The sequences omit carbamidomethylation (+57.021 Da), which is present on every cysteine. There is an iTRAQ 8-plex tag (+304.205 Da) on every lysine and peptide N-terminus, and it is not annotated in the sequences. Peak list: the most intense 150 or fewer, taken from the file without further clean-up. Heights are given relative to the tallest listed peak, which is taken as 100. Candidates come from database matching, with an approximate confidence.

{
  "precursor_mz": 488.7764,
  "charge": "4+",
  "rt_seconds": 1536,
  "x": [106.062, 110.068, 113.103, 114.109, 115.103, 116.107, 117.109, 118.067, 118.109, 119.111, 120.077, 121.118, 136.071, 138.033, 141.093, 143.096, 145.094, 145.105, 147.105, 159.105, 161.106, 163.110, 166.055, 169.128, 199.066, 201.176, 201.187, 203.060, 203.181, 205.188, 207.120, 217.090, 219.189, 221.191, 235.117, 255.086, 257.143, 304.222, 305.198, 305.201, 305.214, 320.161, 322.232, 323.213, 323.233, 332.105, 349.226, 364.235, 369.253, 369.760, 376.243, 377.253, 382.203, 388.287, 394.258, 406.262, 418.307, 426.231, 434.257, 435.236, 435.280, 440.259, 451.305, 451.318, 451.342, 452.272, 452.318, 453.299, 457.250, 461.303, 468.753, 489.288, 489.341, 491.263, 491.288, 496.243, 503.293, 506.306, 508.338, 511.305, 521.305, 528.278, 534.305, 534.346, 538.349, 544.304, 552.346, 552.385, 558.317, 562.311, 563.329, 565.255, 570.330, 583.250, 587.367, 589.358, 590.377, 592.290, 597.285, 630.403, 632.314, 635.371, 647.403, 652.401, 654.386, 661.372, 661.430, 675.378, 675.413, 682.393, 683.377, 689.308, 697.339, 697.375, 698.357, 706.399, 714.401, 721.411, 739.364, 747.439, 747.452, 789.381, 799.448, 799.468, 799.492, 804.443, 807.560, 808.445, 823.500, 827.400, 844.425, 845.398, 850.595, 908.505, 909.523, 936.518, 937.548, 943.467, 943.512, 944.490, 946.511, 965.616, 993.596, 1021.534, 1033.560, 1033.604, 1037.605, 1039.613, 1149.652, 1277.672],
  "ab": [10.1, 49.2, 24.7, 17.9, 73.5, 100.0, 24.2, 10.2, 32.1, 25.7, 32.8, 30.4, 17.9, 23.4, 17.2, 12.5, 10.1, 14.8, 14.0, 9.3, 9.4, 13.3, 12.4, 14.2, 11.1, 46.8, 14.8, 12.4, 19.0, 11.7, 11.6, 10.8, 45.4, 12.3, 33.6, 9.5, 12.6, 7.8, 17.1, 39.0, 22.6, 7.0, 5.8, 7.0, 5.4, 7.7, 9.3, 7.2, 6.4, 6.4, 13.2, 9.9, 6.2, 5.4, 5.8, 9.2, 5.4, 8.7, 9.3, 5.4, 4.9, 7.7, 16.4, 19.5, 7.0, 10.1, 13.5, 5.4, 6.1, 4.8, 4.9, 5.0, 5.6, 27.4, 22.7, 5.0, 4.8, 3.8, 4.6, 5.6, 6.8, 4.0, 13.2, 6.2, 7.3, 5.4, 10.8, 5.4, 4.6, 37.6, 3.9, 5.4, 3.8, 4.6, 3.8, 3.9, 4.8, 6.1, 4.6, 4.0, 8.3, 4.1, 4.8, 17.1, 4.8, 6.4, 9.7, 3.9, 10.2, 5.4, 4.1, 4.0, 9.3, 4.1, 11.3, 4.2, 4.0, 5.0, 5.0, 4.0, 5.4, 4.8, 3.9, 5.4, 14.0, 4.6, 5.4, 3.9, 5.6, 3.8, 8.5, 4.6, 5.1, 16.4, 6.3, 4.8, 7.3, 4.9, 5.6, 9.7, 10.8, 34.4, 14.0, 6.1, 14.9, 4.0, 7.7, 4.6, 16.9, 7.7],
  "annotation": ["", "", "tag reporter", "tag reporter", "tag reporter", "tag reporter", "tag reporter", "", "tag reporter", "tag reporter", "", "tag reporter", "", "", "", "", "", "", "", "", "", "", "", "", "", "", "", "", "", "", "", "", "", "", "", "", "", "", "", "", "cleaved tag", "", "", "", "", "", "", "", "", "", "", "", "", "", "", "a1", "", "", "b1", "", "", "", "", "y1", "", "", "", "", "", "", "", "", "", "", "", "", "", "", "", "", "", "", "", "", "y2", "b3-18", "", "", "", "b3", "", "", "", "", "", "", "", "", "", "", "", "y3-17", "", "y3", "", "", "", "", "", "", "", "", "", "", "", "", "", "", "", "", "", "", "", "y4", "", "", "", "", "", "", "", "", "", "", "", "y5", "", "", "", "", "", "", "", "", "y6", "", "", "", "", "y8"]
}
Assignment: EGALMLPHFNSK
Confidence: 90%
Formula: C74[13C]14H142N22[15N]2O23S | Precursor mass error: -2.3 ppm | Share of listed intensity explained: 28% | Bond coverage: 9 of 11 | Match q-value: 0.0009 | Observed mass: 1951.076 Da | Order not shown by the fragments: G2-A3, M5-L6

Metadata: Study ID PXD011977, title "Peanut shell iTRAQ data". The origin of the sample is Arachis hypogaea. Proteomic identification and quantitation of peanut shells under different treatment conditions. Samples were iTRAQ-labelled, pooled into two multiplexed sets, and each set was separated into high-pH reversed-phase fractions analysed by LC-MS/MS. Recorded for this sample: run type: fraction series; material: shell; extract: high-pH reversed-phase peptide fraction; itraq channels: mixed treatment conditions. Digestion of the proteins employed trypsin. The instrument was TripleTOF 5600.